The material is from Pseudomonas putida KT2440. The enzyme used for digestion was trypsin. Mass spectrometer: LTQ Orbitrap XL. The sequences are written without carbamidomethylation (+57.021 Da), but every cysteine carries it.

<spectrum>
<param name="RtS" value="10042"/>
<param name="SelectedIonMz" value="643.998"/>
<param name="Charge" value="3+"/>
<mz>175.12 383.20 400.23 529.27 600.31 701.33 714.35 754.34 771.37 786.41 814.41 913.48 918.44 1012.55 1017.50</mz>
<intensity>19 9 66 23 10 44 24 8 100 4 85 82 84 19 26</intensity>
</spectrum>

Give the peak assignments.
- 175.12: y1
- 400.23: y3
- 529.27: y4
- 600.31: y5
- 714.35: y6
- 771.37: y7
- 918.44: y8
- 1017.50: y9
- 701.33: b6
- 814.41: b7
- 913.48: b8
- 1012.55: b9
- 383.20: y3-NH3
- 754.34: y7-NH3
- 786.41: a7

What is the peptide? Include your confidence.
HYELTGLVVFGNAEPQR, high, 99%

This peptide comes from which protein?
Uncharacterized protein (PP_1795, Q88LY1), residues 225 to 241.

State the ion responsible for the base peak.
m/z 771.37: y7, the last 7 residues (GNAEPQR), charge 1+.

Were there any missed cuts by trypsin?
None.

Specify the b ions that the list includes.
b6, b7, b8 and b9.